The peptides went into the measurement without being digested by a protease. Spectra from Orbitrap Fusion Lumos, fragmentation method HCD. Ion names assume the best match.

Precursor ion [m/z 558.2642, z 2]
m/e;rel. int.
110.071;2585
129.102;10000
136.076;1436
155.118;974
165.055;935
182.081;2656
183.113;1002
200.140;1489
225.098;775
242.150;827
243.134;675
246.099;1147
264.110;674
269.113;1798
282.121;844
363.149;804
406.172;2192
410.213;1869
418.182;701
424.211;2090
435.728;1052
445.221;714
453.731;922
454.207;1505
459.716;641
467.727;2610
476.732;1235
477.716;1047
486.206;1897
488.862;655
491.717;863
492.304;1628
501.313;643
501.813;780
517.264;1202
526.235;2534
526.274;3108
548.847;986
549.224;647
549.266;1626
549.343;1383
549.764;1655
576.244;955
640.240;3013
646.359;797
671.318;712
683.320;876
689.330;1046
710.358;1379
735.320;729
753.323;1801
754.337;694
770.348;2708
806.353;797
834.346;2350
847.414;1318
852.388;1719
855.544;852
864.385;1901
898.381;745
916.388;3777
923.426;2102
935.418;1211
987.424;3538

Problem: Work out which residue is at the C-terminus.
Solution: Tyrosine, symbol Y.

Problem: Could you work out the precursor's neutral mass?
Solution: Using (m/z − 1.00728) × 2, the mass is 1114.514 Da.

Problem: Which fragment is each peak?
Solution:
916.39,y7
987.42,y8
640.24,y5
182.08,y1
467.73,b8++
110.07,imm. H
406.17,y3
923.43,y8-CH4SO
424.21,b7++
753.32,y6
269.11,y2
852.39,y7-CH4SO
200.14,b2
136.08,imm. Y
710.36,b6
847.41,b7
689.33,y6-CH4SO
183.11,b2-NH3
576.24,y5-CH4SO
646.36,b6-CH4SO
898.38,y7-H2O
735.32,y6-H2O

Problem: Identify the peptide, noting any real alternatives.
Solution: KAYISM[+15.9949]HSY
Confidence: almost certain
Lower-ranked matches: none in contention

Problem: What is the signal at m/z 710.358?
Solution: Assignment for m/z 710.358: b6, i.e. the first 6 residues (KAYISM), charge 1+.